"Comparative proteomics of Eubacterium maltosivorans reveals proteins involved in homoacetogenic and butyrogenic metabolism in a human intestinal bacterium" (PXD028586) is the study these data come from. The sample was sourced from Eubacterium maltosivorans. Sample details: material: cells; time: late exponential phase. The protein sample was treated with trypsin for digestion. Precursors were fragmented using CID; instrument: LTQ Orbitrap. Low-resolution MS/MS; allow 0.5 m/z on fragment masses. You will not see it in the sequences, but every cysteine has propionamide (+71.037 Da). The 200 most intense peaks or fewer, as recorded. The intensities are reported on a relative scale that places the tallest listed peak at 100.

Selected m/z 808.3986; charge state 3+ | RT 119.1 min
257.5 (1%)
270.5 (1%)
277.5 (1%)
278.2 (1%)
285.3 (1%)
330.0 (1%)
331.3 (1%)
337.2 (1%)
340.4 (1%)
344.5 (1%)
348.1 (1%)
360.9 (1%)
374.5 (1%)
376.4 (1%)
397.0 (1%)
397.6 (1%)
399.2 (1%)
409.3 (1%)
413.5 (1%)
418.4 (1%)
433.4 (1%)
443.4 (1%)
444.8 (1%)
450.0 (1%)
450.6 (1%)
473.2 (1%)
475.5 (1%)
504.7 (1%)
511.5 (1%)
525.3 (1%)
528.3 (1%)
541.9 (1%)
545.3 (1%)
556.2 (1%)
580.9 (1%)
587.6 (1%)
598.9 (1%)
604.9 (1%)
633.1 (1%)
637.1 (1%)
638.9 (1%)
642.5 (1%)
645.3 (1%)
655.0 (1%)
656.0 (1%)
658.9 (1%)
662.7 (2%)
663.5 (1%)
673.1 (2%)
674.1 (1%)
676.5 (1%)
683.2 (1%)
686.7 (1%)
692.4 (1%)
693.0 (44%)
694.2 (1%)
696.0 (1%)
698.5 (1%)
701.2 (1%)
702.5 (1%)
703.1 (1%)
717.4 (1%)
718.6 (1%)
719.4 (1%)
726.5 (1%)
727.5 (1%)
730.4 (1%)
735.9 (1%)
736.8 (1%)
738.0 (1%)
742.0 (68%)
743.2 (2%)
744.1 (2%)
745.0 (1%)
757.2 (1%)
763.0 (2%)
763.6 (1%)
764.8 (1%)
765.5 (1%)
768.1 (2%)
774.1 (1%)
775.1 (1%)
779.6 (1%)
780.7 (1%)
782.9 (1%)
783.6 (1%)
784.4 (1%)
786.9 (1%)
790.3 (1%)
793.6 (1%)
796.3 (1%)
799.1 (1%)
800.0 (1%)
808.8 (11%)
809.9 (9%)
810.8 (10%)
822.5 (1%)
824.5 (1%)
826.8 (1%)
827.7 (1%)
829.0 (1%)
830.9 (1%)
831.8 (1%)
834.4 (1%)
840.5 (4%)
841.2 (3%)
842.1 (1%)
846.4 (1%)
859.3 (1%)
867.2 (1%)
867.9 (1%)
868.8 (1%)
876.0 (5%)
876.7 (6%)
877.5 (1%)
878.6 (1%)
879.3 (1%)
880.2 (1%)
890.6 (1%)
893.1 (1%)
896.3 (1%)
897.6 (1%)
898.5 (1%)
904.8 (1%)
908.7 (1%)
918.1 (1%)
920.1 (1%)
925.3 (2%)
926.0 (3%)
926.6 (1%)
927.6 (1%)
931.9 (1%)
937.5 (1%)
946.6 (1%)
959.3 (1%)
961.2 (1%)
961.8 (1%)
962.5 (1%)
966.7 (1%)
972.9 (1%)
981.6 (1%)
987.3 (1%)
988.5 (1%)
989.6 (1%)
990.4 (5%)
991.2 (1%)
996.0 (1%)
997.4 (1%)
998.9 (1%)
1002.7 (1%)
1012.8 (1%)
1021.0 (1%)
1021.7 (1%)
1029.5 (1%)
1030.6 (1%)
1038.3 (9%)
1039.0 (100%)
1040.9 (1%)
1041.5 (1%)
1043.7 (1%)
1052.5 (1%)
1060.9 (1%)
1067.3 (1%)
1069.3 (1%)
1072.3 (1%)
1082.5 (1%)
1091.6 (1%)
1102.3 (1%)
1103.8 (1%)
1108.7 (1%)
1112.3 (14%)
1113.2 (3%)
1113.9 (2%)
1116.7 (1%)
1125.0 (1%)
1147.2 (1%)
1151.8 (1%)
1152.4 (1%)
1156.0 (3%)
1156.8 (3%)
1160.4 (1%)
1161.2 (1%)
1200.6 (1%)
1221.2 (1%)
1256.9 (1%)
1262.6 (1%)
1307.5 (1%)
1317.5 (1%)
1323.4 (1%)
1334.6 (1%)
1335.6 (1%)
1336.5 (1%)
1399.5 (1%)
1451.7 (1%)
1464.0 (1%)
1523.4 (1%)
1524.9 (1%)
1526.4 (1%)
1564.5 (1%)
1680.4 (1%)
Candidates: {"LSFPEVADQLYAKAQEEAEER": "90%"}
PTMs: none
Calculated mass: 2422.1652 Da
Precursor error: +3.6 ppm
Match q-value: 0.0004
Taxon: Eubacterium maltosivorans
Measured neutral mass: 2422.174 Da
Peak labels: 662.7 y11++ | 840.5 y14++ | 876.0 y15++ | 925.3 y16++ | 990.4 y17++ | 1038.3 y18++ | 693.0 y18+++ | 1112.3 y19++ | 742.0 y19+++ | 1156.0 y20++